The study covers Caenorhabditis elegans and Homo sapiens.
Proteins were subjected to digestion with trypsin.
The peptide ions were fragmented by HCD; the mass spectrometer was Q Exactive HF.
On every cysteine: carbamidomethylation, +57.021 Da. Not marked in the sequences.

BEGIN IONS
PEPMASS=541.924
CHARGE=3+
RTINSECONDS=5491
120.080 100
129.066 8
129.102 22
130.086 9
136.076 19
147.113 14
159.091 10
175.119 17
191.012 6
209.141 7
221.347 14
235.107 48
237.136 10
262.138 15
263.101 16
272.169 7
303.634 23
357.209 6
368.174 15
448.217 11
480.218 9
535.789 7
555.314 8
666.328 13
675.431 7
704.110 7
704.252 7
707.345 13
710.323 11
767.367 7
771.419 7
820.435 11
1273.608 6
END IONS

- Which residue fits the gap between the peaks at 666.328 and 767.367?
  The spacing comes out at 101.039. That corresponds to threonine (T), residue mass 101.048.

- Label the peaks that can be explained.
  120.080 -> F immonium, 235.107 -> internal DF-28, 129.102 -> y1-18, 263.101 -> internal DF, 368.174 -> b3, 262.138 -> y2, 147.113 -> y1, 666.328 -> y5, 448.217 -> y3, 710.323 -> b6, 237.136 -> internal VH, 159.091 -> W immonium, 130.086 -> y1-17, 480.218 -> internal HVQD, 767.367 -> y6, 209.141 -> internal VH-28

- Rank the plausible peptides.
  MVHVQDFTAFWDK
Probability correct: 99%

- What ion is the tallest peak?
  m/z 120.080: F immonium, the immonium ion of phenylalanine.